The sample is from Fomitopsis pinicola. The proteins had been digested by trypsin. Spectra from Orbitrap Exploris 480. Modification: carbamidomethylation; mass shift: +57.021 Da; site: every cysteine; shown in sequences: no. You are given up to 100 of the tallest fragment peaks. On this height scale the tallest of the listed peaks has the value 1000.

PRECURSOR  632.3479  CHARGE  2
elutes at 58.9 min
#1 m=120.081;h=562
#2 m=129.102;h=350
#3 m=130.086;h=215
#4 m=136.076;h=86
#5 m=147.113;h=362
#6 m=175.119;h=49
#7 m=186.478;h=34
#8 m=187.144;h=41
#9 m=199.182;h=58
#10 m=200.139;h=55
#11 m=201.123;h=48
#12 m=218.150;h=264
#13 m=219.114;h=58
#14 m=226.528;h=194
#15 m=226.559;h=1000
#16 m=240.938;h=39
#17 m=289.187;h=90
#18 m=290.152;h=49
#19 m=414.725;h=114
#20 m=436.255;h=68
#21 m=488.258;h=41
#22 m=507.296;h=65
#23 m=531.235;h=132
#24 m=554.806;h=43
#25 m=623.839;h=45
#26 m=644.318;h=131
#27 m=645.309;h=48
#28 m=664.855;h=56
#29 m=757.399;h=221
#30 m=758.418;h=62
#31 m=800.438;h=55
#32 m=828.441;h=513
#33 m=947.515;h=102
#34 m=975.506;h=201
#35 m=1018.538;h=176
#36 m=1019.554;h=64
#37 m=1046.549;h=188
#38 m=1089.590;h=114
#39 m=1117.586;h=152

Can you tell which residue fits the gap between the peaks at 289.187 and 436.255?
A gap of 147.068 fits phenylalanine (F), residue mass 147.068.

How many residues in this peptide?
It has 11 residues.

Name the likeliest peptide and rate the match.
RVCDLLAFAAK, 0.99

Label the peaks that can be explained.
y1 147.113 | y2 218.150 | y3 289.187 | y4 436.255 | y5 507.296 | b4 531.235 | b5 644.318 | b6 757.399 | b7 828.441 | b7(2+) 414.725 | b8 975.506 | b8(2+) 488.258 | b9 1046.549 | b10 1117.586 | y1-18 129.102 | y1-17 130.086 | y2-18 200.139 | y2-17 201.123 | y10-18 1089.590 | a8 947.515 | p-17(2+) 623.839 | internal-AF 219.114 | internal-AFA 290.152 | F immonium 120.081

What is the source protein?
Glyceraldehyde-3-phosphate dehydrogenase (FOMPIDRAFT_1024445, S8FB90, Fomitopsis schrenkii), residues 322 to 332.

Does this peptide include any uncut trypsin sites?
n = 1; after R1.

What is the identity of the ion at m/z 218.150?
At m/z 218.150: y2, corresponding to the last 2 residues (AK), charge 1+.